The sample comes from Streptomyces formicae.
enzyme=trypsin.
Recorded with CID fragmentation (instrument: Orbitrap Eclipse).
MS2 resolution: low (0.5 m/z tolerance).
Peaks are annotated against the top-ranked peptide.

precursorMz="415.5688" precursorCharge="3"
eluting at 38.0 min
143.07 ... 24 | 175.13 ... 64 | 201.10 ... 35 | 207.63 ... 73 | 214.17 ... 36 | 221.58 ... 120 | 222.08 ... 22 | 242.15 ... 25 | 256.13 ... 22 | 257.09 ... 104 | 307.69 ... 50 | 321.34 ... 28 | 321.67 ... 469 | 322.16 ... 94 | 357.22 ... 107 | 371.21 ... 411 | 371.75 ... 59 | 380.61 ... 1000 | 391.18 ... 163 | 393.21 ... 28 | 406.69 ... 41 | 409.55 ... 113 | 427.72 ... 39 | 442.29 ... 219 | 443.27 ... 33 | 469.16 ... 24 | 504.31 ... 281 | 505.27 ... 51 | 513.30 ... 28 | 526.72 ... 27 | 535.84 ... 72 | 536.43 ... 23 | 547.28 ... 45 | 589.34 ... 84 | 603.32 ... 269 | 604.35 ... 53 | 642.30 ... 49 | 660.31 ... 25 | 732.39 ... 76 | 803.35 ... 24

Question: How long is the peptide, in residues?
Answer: Number of residues: 8.

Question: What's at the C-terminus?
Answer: Arginine, R.

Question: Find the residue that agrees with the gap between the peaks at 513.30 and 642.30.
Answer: A difference of 129.00 is observed; it matches glutamate (E), residue mass 129.04.

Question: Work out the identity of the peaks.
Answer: 175.13 (y(1)) | 221.58 (b(1)^2+) | 257.09 (b(2)^2+) | 321.67 (b(3)^2+) | 371.21 (b(4)^2+) | 391.18 (y(3)) | 393.21 (y(7)-H2O^2+) | 409.55 (precursor-H2O^3+) | 427.72 (b(5)^2+) | 442.29 (b(1)) | 443.27 (b(1) isotope) | 504.31 (y(4)) | 505.27 (y(4) isotope) | 513.30 (b(2)) | 535.84 (b(7)^2+) | 603.32 (y(5)) | 604.35 (y(5) isotope) | 642.30 (b(3)) | 732.39 (y(6)) | 803.35 (y(7))

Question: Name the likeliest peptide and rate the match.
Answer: (tmtpro)-HAEVLTDR - 99%

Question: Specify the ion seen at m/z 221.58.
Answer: m/z: 221.58 | Ion: b(1)^2+ | Description: the first residue (H), charge 2+

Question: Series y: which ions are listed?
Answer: y1, y3, y4, y5, y6 and y7.

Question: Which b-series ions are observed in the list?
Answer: b1, b2, b3, b4, b5 and b7.

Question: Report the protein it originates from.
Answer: Bacterioferritin (bfr, A0ABY3WTH4), residues 54 to 61; number of other genes with the same peptide: 1.